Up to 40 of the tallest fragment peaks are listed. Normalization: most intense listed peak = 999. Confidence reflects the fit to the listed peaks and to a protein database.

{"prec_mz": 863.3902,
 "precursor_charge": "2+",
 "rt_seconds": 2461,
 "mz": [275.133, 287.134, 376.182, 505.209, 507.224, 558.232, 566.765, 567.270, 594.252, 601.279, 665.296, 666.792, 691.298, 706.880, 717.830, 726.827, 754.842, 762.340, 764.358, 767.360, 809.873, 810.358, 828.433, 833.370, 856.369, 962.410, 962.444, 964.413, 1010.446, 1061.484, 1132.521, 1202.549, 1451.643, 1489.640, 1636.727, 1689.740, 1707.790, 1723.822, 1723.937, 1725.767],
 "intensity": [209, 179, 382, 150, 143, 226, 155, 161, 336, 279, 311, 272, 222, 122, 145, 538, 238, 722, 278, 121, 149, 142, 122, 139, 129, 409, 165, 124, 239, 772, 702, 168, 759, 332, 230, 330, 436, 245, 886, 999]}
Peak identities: y3 = 275.133; y4 = 376.182; y5 = 507.224; y6 = 594.252; y7 = 665.296; y8 = 764.358; b5 = 691.298; b6 = 762.340; b7 = 833.370; b8 = 962.410; b9 = 1061.484; b10 = 1132.521; b10²⁺ = 566.765; b13 = 1451.643; b14²⁺ = 754.842; b15 = 1636.727; b11-NH3 = 1202.549; b11-H2O²⁺ = 601.279; b12-H2O²⁺ = 666.792; b15-H2O²⁺ = 809.873; b15-NH3²⁺ = 810.358; precursor = 1725.767; int. TGQ = 287.134; b10²⁺+i = 567.270
Sequence: K[Carbamidomethyl]QDDFAAEVASMTGQA - weak, 60%; [Carbamidomethyl]-KQDDFAAEVASMTGQA - very weak, 5%
Precursor neutral mass: 1724.766 Da

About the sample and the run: Sample organism: Caulobacter vibrioides NA1000. The sample: strain: NA1000; medium: PYE. The protein sample was treated with trypsin for digestion. What were the spectra measured on? timsTOF Pro.